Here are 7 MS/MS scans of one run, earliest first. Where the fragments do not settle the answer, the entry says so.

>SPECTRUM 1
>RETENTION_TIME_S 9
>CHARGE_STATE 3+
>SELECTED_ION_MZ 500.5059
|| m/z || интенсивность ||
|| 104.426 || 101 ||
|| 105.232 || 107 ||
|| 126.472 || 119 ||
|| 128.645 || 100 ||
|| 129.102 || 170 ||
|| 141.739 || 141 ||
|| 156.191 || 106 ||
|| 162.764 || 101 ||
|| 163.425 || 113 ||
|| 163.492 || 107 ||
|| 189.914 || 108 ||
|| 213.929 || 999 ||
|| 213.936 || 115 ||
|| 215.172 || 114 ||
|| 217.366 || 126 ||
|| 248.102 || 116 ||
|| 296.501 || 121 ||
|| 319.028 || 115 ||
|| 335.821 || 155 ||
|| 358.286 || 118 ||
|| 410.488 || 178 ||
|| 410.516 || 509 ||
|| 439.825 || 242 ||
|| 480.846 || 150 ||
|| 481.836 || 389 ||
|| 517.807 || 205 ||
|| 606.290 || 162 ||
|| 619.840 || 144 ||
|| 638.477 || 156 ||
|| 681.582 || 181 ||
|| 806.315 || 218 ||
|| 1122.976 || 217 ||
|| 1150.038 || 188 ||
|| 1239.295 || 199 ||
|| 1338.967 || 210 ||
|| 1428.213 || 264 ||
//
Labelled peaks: -
Putative peptide: unassigned

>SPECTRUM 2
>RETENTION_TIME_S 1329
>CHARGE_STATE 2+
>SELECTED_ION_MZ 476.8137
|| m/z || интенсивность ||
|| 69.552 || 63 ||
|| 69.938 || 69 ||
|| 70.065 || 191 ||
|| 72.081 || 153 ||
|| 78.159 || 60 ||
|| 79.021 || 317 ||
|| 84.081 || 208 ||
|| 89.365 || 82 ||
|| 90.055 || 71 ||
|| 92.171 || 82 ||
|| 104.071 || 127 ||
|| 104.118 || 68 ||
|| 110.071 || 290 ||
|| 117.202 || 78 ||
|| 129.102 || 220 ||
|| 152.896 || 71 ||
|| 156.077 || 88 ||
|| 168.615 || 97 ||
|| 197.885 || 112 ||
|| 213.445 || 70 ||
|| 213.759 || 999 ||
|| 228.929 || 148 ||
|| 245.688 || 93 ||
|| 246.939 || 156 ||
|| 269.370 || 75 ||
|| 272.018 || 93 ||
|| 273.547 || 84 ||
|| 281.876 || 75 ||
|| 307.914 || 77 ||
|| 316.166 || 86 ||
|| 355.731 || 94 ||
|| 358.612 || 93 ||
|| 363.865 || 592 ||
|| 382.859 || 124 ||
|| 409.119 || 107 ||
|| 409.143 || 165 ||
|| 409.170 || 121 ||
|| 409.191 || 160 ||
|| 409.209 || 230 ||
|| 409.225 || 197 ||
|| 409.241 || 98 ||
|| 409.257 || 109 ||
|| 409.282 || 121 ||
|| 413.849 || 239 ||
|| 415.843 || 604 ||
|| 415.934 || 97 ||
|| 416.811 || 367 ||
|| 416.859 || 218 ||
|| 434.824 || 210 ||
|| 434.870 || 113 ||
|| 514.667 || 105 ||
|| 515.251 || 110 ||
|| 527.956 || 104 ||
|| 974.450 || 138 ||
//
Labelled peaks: -
Putative peptide: no peptide assigned

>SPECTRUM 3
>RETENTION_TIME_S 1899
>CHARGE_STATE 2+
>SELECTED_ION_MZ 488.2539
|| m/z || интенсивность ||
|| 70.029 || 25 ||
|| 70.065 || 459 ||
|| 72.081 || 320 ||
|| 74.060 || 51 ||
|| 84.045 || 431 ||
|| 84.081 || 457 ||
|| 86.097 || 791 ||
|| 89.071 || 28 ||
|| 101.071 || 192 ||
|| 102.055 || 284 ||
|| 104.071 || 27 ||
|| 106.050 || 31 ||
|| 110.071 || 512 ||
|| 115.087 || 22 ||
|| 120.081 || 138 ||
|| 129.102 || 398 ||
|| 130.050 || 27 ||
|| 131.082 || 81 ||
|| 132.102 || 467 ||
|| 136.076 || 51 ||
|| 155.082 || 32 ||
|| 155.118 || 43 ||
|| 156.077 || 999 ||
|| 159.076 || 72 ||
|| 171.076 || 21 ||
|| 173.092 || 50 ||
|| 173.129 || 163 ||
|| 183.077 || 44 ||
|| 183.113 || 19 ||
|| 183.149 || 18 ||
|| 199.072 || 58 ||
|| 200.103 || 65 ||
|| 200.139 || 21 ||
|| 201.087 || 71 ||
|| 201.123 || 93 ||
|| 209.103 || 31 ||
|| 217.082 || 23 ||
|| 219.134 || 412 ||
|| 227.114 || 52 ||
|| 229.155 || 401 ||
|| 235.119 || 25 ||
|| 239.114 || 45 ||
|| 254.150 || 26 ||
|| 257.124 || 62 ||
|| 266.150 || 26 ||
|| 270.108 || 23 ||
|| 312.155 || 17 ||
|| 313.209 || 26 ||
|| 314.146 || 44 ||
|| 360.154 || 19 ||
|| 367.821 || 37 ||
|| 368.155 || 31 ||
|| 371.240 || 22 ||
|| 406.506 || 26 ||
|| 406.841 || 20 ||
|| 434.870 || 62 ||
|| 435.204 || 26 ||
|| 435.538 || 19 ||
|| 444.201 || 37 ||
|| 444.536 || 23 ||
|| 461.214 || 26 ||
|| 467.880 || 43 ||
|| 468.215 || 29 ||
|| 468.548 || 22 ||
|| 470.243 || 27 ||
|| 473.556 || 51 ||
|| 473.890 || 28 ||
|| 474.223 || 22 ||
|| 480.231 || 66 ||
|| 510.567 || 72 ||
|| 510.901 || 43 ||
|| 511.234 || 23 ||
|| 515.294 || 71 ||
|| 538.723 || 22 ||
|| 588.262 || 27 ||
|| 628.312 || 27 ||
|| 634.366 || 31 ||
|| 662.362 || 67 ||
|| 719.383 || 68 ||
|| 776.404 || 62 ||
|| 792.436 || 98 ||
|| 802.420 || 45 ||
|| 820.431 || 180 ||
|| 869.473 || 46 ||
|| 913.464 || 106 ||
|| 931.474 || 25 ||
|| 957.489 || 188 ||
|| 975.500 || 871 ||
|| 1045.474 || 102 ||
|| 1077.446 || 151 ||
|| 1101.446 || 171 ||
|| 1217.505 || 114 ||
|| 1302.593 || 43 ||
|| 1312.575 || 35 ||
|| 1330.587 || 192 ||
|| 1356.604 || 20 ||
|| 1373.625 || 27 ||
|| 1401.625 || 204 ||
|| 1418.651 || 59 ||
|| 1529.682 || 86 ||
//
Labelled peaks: [(156.077, "y1"), (975.500, "p"), (110.071, "H immonium"), (72.081, "V immonium"), (820.431, "b8"), (120.081, "F immonium"), (792.436, "a8"), (515.294, "b5"), (719.383, "b7"), (662.362, "b6"), (200.103, "b4-NH3^2"), (257.124, "y2"), (74.060, "T immonium"), (239.114, "y2-H2O"), (802.420, "b8-H2O"), (314.146, "y3"), (634.366, "a6"), (461.214, "y4")]
Putative peptide: RTASVFGTH [75%]

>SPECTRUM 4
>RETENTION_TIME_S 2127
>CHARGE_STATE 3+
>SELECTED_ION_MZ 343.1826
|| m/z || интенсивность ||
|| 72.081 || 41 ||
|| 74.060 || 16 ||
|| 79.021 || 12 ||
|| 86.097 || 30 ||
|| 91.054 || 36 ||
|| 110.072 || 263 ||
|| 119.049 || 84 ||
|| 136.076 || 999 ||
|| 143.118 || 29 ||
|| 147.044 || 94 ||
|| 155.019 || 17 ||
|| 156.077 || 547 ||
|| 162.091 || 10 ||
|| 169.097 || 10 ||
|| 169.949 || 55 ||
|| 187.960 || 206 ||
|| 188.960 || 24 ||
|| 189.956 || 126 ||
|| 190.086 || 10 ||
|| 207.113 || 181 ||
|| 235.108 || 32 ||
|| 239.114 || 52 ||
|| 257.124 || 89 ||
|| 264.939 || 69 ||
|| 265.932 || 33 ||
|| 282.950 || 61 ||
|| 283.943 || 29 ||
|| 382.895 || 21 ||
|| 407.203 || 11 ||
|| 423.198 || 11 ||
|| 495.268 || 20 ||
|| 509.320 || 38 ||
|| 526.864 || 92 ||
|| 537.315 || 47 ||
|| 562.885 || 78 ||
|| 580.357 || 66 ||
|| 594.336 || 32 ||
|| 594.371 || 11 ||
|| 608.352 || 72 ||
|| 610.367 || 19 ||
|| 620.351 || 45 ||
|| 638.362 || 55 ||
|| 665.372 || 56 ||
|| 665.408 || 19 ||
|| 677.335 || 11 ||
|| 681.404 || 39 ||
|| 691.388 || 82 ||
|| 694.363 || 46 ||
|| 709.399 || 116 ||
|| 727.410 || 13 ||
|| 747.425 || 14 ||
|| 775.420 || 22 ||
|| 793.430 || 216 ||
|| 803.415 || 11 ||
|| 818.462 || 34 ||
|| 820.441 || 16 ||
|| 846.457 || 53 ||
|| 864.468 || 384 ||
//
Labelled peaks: [(136.076, "Y immonium"), (864.468, "y7"), (793.430, "y6"), (207.113, "a2"), (846.457, "b7"), (694.363, "y5"), (72.081, "V immonium"), (818.462, "a7"), (235.108, "b2"), (775.420, "b6"), (747.425, "a6"), (677.335, "y5-NH3")]
Putative peptide: YAVERRAY [90%]
Modified residues: none
Calculated mass: 1026.5247 Da

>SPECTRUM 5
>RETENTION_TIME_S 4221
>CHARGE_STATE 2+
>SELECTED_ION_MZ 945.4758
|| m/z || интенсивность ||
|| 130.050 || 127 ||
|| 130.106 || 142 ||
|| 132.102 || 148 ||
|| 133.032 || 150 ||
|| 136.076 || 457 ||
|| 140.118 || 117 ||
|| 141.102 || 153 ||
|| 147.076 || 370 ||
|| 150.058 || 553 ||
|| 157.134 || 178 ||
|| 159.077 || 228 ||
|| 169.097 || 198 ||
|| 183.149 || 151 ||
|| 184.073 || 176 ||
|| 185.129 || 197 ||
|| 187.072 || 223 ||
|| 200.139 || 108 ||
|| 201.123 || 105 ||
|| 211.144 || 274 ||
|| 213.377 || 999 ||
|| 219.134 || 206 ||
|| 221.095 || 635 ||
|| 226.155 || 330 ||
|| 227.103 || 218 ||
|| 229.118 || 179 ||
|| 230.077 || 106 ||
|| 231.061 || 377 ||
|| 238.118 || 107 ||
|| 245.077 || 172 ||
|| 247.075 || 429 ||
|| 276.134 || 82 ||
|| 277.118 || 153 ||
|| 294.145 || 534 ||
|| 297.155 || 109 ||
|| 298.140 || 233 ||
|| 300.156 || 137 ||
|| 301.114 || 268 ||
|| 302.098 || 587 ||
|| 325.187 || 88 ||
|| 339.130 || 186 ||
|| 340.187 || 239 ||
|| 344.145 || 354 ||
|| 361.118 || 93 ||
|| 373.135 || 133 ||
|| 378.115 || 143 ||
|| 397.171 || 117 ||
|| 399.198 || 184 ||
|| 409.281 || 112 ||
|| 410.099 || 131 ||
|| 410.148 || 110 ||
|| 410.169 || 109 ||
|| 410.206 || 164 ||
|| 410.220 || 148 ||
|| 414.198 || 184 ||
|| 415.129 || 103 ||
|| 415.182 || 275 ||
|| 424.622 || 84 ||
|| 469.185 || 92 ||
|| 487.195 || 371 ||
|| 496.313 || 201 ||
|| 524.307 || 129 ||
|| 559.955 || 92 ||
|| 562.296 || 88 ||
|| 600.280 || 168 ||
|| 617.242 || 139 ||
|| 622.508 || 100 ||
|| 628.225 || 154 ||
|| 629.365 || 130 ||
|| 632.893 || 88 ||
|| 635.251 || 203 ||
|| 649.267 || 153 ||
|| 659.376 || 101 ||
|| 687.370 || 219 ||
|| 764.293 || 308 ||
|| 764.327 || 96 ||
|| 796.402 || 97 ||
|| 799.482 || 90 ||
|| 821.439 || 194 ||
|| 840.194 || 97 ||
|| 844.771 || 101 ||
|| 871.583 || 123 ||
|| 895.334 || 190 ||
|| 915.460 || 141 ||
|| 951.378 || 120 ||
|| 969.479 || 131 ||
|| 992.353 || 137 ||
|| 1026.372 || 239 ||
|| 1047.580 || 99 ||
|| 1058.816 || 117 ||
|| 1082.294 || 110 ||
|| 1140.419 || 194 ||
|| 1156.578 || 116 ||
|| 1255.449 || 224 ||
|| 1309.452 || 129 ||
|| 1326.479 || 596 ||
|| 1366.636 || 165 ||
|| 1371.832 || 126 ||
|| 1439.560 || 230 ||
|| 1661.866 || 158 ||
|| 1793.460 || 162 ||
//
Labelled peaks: [(294.145, "y2"), (136.076, "Y immonium"), (147.076, "y1"), (298.140, "b3"), (687.370, "b6"), (496.313, "a5"), (169.097, "b2"), (1366.636, "y11"), (277.118, "y2-NH3"), (141.102, "a2"), (969.479, "y8"), (524.307, "b5"), (130.050, "y1-NH3"), (659.376, "a6"), (276.134, "y2-H2O")]
Putative peptide: APELLYYANKYNGVFQ [90%]
Modified residues: none
Calculated mass: 1888.9359 Da
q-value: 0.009
Likely co-fragmented peptide: MDMKEEMMNDAIDDAM/2 at m/z 945.36, with y1 150.058, y2 221.095, b2 247.075, b3 378.115, b5 635.251, b6 764.293, b7 895.334, b8 1026.372, b9 1140.419, b10 1255.449, b11 1326.479, b12 1439.560

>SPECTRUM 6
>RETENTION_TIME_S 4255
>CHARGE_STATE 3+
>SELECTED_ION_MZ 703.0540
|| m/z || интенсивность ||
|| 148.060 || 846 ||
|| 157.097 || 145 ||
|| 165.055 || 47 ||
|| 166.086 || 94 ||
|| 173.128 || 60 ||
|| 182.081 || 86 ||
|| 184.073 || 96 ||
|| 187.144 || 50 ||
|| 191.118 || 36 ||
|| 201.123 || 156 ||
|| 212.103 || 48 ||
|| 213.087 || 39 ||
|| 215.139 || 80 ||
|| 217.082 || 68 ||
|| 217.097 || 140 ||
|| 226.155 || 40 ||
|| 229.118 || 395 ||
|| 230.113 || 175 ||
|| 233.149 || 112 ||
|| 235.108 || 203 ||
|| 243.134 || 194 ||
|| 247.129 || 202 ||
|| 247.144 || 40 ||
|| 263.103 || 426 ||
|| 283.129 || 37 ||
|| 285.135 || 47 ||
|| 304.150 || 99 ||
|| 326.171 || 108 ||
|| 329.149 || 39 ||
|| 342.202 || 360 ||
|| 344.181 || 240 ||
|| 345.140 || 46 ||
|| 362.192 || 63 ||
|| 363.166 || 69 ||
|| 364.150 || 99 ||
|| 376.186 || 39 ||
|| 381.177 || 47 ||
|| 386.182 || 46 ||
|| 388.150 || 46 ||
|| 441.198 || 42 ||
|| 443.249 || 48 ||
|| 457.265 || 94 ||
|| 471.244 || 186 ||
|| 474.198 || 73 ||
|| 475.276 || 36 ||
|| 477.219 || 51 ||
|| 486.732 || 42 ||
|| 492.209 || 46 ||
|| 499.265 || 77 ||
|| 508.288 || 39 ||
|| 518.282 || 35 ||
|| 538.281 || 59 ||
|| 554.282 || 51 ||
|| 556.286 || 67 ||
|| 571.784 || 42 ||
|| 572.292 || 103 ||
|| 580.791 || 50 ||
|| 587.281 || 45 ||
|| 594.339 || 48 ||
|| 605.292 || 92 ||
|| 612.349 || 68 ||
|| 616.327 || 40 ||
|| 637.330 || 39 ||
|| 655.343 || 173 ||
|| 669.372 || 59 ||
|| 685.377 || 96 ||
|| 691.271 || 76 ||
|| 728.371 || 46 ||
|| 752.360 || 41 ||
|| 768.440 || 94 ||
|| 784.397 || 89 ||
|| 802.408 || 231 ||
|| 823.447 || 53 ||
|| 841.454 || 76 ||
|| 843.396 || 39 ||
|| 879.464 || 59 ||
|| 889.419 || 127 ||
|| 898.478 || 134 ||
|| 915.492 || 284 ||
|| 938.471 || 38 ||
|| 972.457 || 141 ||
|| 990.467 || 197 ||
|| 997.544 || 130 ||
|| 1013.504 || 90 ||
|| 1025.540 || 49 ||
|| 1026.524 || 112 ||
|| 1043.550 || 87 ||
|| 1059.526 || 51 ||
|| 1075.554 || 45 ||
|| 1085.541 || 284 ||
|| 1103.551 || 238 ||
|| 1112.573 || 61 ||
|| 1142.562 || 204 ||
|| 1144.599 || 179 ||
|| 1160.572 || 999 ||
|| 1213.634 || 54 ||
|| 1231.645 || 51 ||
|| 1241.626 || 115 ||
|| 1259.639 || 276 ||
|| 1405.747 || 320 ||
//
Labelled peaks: [(1405.747, "y13-NH3"), (915.492, "b17^2"), (243.134, "b2"), (655.343, "y5"), (997.544, "a10"), (572.292, "b5"), (685.377, "b6"), (768.440, "y14^2"), (215.139, "a2"), (841.454, "b8"), (1112.573, "b11"), (823.447, "b8-H2O"), (554.282, "b5-H2O"), (1025.540, "b10"), (441.198, "b4-H2O"), (637.330, "y5-H2O")]
Putative peptide: EISELLVGSPSIRALYTKM [30%]

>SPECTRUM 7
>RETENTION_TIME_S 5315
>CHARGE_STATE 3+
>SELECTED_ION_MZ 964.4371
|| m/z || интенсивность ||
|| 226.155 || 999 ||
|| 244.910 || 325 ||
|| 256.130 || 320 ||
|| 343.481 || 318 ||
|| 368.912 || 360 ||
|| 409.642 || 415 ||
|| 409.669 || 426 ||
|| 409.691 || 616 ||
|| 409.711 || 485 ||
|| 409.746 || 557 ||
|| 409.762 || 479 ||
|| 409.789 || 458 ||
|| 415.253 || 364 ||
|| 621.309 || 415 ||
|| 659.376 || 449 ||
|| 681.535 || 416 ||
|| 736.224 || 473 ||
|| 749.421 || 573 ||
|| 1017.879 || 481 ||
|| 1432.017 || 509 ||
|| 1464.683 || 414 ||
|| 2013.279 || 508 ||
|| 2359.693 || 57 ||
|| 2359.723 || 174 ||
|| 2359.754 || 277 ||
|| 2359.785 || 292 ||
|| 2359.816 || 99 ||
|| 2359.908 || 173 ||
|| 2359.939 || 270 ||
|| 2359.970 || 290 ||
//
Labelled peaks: -
Putative peptide: unidentified

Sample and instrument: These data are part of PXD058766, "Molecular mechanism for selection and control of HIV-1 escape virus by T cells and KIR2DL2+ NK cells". Species in the dataset: Homo sapiens and Human immunodeficiency virus 1. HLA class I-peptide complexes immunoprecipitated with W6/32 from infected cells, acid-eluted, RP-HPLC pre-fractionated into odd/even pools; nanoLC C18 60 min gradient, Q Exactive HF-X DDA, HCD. Experimental condition: strain: CD4.221-C*12:02; material: B lymphoblastoid cells; treatment: HIV-1 NL4-3 PolV472A infection; genotype: virus Pol V472A mutant; time: 3 days post infection; extract: HLA class I peptides (W6/32 immunoprecipitation); fraction: even fraction pool. A protease was not used on the sample before the peptides were measured.